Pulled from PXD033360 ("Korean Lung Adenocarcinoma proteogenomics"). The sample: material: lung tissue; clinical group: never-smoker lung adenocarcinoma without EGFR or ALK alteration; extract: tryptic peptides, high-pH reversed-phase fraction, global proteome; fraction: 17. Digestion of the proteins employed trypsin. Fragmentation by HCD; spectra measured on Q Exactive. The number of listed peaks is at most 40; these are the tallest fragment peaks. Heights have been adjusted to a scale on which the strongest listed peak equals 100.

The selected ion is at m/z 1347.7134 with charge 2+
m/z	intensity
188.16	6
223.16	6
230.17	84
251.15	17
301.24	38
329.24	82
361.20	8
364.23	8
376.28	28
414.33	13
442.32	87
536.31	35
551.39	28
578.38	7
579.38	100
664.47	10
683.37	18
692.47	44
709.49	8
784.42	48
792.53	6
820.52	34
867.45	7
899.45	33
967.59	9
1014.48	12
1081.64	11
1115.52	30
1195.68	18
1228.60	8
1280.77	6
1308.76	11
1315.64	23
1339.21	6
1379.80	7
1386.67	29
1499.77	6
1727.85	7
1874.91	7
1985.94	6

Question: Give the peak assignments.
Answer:
- y1 +K[TMT6plex], 376.28
- y2 +C[Carbamidomethyl], 536.31
- y3 +F, 683.37
- y4 +T, 784.42
- y5 +D, 899.45
- y6 +D, 1014.48
- y7 +T, 1115.52
- y8 +I, 1228.60
- y9 +S, 1315.64
- y10 +A, 1386.67
- y11 +I, 1499.77
- y13 +NN, 1727.85
- y14 +F, 1874.91
- b1 +[TMT6plex]-V, 329.24
- b2 +I, 442.32
- b3 +H, 579.38
- b4 +L, 692.47
- b5 +Q, 820.52
- b6 +F, 967.59
- b7 +N, 1081.64
- b8 +N, 1195.68
- b9 +I, 1308.76
- b10 +A, 1379.80
- y15-NH3, 1985.94
- a1, 301.24
- a2, 414.33
- a3, 551.39
- a4, 664.47
- a5, 792.53
- a9, 1280.77
- prec-NH3 2+, 1339.21
- int IH-CO, 223.16
- int IH, 251.15
- int IHL, 364.23
- tag ion, 230.17

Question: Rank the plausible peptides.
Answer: [TMT6plex]-VIHLQFNNIASITDDTFC[Carbamidomethyl]K[TMT6plex]
Confidence: 0.99

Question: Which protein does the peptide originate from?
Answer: Mimecan (OGN, P20774), residues 238 to 256.